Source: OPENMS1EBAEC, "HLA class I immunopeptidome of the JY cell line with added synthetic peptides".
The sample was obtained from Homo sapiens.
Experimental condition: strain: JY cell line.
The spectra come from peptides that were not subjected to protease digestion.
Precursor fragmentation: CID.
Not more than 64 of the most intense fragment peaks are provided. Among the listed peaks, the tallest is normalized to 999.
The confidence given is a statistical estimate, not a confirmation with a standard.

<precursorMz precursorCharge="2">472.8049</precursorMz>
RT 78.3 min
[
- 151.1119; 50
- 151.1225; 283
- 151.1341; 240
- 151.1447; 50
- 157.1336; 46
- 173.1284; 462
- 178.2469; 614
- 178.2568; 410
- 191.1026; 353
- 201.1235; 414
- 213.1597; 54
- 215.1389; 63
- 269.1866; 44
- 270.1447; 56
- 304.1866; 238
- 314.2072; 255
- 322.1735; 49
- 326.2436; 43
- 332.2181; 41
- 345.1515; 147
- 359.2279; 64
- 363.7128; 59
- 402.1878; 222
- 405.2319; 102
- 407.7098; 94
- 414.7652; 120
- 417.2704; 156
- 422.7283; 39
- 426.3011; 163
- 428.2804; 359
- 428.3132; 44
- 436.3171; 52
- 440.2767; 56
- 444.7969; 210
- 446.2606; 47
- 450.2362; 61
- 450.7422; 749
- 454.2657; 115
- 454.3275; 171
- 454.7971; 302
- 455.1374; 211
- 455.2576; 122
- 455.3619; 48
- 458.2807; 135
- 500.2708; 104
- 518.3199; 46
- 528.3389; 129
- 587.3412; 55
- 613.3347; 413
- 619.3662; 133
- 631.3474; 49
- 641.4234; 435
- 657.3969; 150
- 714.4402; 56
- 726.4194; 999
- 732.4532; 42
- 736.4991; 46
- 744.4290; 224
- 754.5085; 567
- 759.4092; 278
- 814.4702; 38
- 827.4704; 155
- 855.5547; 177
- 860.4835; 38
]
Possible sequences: {"VLITTLITA": 0.99}
Molecular formula: C44H81N9O13
Intensity explained: 21%
Bond coverage: 7 of 8
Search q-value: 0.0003
Protein match: Helicase MOV-10 (MOV10, Q9HCE1)
Position in protein: 618-626
Organism: Homo sapiens
Precursor neutral mass: 943.595 Da
Order taken from the database: V1-L2
Explained peaks: b(7) at 754.5085, b(6) at 641.4234, y(2) at 191.1026, y(3) at 304.1866, b(8) at 855.5547, y(4) at 417.2704, y(6) at 619.3662, b(5) at 528.3389, y(7)-18 at 714.4402, b(2) at 213.1597, y(5) at 518.3199, b(7)-18 at 736.4991, b(3) at 326.2436, y(7) at 732.4532